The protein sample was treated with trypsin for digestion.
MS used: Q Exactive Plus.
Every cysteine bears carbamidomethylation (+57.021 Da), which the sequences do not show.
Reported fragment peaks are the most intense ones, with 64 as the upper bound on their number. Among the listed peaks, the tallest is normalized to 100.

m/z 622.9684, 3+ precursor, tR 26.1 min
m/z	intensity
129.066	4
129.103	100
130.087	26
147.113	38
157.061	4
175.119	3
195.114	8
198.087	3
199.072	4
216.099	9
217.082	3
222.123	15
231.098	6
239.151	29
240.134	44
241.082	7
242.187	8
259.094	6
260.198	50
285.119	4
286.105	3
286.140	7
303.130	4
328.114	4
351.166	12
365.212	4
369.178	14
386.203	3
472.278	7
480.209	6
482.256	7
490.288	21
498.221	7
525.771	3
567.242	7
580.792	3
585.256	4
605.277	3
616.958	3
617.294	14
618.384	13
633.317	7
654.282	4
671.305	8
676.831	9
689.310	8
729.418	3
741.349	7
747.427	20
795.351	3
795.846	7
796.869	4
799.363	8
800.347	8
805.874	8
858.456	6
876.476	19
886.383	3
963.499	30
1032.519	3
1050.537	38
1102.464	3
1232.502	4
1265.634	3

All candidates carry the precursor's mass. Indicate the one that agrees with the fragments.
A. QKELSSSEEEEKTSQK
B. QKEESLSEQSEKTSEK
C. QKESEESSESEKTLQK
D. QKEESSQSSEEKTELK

It's D: QKEESSQSSEEKTELK. Count of matched b and y ions: 5 for A, 7 for B, 7 for C and 17 for D.

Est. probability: 0.99
What each peak is:
129.103 y1-H2O
130.087 y1-NH3
147.113 y1
198.087 SQ-H2O internal
199.072 ES-H2O internal
216.099 SQ internal
217.082 ES internal
231.098 TE internal
239.151 b2-H2O
240.134 b2-NH3
241.082 EE-H2O internal
242.187 y2-H2O
259.094 EE internal
260.198 y2
285.119 SSQ-H2O internal
303.130 SSQ internal
365.212 y6-H2O 2+
369.178 b3-NH3
386.203 b3
472.278 y4-H2O
482.256 y8 2+
490.288 y4
498.221 b4-NH3
525.771 y9 2+
580.792 y10-H2O 2+
585.256 b5-NH3
616.958 p-H2O 3+
617.294 p-NH3 3+
618.384 y5
633.317 y11 2+
671.305 b6-H2O
676.831 y12 2+
689.310 b6
729.418 y6-H2O
741.349 y13 2+
747.427 y6
795.351 b14-H2O 2+
795.846 b14-NH3 2+
796.869 y14-H2O 2+
799.363 b7-H2O
800.347 b7-NH3
805.874 y14 2+
858.456 y7-H2O
876.476 y7
886.383 b8-H2O
963.499 y8
1032.519 y9-H2O
1050.537 y9
1102.464 b10-H2O
1232.502 b11-NH3
1265.634 y11